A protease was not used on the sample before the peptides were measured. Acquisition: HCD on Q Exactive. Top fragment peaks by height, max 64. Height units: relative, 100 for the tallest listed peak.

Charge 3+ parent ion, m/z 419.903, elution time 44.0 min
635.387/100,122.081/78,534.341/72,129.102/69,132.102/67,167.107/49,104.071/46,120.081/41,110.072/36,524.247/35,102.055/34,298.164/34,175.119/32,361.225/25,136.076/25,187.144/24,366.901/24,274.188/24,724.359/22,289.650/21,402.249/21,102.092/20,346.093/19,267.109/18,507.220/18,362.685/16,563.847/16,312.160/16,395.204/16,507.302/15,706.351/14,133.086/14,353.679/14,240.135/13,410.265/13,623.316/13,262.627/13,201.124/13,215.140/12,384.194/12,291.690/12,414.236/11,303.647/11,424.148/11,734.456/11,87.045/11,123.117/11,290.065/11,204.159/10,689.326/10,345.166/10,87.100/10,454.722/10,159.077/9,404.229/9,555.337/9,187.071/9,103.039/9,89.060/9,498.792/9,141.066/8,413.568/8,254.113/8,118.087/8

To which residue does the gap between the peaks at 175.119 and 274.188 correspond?
That is a gap of 99.069, so it matches valine (V) (residue mass 99.068).

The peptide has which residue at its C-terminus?
Arginine [R].

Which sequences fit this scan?
KEHEVTIFVR (prob. 99%)

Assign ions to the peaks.
| m/z | ion |
|---|---|
| 102.055 | imm. E |
| 110.072 | imm. H |
| 120.081 | imm. F |
| 175.119 | y1 |
| 240.135 | b2-H2O |
| 254.113 | b4-NH3²⁺ |
| 262.627 | b4²⁺ |
| 274.188 | y2 |
| 303.647 | b5-NH3²⁺ |
| 312.160 | b5²⁺ |
| 353.679 | b6-H2O²⁺ |
| 362.685 | b6²⁺ |
| 395.204 | b3 |
| 404.229 | y3-NH3 |
| 507.220 | b4-NH3 |
| 524.247 | b4 |
| 534.341 | y4 |
| 623.316 | b5 |
| 635.387 | y5 |
| 706.351 | b6-H2O |
| 724.359 | b6 |
| 734.456 | y6 |

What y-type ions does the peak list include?
y1, y2, y4, y5 and y6.

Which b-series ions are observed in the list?
b3, b4, b5 and b6.

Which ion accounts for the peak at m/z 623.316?
That peak, m/z 623.316, is b5: the first 5 residues (KEHEV), charge 1+.

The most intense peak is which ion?
m/z 635.387 is y5: the last 5 residues (TIFVR), charge 1+.